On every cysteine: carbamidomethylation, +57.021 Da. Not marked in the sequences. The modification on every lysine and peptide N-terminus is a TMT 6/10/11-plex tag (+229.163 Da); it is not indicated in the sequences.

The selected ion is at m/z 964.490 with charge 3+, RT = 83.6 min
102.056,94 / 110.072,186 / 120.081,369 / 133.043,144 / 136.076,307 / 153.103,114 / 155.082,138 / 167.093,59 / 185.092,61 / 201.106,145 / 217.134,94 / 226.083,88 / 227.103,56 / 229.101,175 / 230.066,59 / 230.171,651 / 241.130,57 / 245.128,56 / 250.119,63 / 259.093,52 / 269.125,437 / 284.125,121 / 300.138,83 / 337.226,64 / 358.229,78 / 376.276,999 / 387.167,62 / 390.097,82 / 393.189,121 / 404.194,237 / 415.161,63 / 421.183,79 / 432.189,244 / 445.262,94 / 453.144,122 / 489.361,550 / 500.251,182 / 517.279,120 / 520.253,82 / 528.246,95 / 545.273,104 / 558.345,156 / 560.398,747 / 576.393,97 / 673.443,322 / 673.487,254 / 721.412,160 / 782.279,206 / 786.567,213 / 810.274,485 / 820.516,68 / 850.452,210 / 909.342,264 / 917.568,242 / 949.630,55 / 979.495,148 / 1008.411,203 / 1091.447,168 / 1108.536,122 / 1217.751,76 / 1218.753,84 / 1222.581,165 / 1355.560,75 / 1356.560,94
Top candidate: QSLYEEENFFSENQPFPSLK
P(correct): 0.99
Elemental formula: C127[13C]8H197N27[15N]2O41
Theoretical neutral mass: 2890.4431 Da
Order not shown by the fragments: F9-Q14
Annotated peaks:
376.28	y1
230.17	intact tag
489.36	y2
120.08	imm(F)
673.44	y4
136.08	imm(Y)
917.57	y6
850.45	b5
1222.58	b8
721.41	b4
558.35	b3
979.50	b6
1108.54	b7
576.39	y3
102.06	imm(E)
445.26	b2
358.23	b1
820.52	y5
337.23	y4^2

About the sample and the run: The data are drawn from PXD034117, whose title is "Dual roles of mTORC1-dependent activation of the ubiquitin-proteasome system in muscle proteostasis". Taxon: Mus musculus. Sample details: material: skeletal muscle. Protease used: trypsin. Spectra were acquired on Q Exactive HF.